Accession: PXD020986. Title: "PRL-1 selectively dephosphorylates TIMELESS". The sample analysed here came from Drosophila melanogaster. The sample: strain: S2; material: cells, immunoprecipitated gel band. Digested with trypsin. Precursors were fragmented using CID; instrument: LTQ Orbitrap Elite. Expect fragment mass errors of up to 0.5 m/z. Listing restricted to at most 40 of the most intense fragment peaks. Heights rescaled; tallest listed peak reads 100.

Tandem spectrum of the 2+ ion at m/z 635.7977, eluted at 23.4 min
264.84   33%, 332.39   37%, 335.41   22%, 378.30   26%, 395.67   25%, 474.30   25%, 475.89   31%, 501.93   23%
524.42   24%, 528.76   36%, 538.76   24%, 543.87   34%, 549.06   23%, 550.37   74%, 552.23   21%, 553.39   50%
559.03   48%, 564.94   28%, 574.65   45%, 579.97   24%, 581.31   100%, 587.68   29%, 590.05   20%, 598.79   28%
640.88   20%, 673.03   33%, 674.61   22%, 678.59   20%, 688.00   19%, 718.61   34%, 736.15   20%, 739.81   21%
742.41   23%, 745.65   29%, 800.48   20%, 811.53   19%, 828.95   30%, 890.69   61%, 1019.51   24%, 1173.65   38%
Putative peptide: PGPEGDTGLDGQK
Match probability: 0.99
Modified residues: none
Chemical formula: C52H83N15O22
Calculated mass: 1269.5837 Da
Bond coverage: 6 of 12
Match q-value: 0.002
Precursor neutral mass: 1269.581 Da
Specificity: one end was not made by the enzyme
Order taken from the database: G5-D6, T7-D10, G11-K13
Annotation: 332.39 -> y3; 553.39 -> b6; 559.03 -> y11^2+; 587.68 -> y12^2+; 718.61 -> y7; 890.69 -> y9; 1019.51 -> y10; 1173.65 -> y12